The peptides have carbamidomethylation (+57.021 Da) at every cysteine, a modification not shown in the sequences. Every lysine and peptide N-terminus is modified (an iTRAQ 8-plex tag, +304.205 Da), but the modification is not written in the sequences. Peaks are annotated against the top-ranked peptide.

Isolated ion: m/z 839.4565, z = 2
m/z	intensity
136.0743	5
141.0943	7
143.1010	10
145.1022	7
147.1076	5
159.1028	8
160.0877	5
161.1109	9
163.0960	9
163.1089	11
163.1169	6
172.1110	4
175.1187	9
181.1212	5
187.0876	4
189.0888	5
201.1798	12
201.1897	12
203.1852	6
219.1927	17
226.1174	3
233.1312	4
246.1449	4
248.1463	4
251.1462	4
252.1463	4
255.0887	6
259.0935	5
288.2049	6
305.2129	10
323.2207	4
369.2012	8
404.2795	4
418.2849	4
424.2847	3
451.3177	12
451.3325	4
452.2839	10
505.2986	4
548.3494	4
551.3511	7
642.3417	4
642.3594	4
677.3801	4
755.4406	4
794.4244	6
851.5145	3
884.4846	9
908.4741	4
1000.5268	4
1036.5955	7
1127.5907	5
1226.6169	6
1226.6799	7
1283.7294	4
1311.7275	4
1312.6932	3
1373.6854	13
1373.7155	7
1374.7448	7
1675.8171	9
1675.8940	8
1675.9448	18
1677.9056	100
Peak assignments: 1677.9056 parent, 1373.6854 b9-NH3, 452.2839 b1, 305.2129 intact tag, 884.4846 y7, 175.1187 y1, 551.3511 b2, 288.2049 y2, 794.4244 b4, 1226.6169 y10, 1127.5907 y9, 755.4406 y6, 642.3594 y5, 424.2847 a1
Possible peptides:
#1 FVQDELPQELR	high
Chemical formula: C68[13C]7H120N19[15N]O23
Calculated mass: 1676.9040 Da
Explained intensity: 38%
Bonds covered: 7 of 10
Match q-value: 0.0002
Taxon: Arachis hypogaea
Precursor neutral mass: 1676.898 Da
Stretches of unproven order: Q3-D4, P7-E9

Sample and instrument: In terms of species, the sample is from Arachis hypogaea. Sample details: run type: fraction series; material: shell; extract: high-pH reversed-phase peptide fraction; itraq channels: mixed treatment conditions. Proteolytic enzyme: trypsin. The instrument used was TripleTOF 5600.